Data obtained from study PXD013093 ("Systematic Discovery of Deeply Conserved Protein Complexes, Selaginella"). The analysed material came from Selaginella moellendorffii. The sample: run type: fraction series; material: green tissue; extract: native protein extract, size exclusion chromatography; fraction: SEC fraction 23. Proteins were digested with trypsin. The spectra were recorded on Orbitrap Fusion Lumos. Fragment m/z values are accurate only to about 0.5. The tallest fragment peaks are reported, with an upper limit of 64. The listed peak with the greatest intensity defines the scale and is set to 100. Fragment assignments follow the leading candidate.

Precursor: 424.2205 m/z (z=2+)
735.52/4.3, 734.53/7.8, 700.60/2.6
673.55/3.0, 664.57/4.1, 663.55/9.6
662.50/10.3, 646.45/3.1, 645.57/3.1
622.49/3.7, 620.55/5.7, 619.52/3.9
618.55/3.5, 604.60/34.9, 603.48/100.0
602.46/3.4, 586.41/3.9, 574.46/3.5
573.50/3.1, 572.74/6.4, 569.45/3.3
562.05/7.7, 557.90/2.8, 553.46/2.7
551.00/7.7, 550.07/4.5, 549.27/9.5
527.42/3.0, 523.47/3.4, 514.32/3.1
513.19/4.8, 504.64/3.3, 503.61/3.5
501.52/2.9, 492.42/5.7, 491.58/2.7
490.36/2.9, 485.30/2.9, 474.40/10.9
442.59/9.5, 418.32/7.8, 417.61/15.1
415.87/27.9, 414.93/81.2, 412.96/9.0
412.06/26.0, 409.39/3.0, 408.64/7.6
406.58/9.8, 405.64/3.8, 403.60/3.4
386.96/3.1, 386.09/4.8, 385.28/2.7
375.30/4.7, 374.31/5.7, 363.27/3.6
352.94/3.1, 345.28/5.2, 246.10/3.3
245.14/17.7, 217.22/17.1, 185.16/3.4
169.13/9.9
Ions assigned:
  217.22 a(2)
  245.14 b(2)
  345.28 y(3)
  374.31 b(3)
  414.93 parent-18^2
  474.40 y(4)
  485.30 b(4)-18
  574.46 b(5)
  586.41 y(5)-17
  603.48 y(5)
  604.60 y(5)+i
  673.55 b(6)
  734.53 y(6)
  735.52 y(6)+i
Sequences that fit:
1. LMEEAVR (very strong, 98%)
Modifications: none
Elemental formula: C35H62N10O12S
Explained intensity: 50%
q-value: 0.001
Stretches of unproven order: none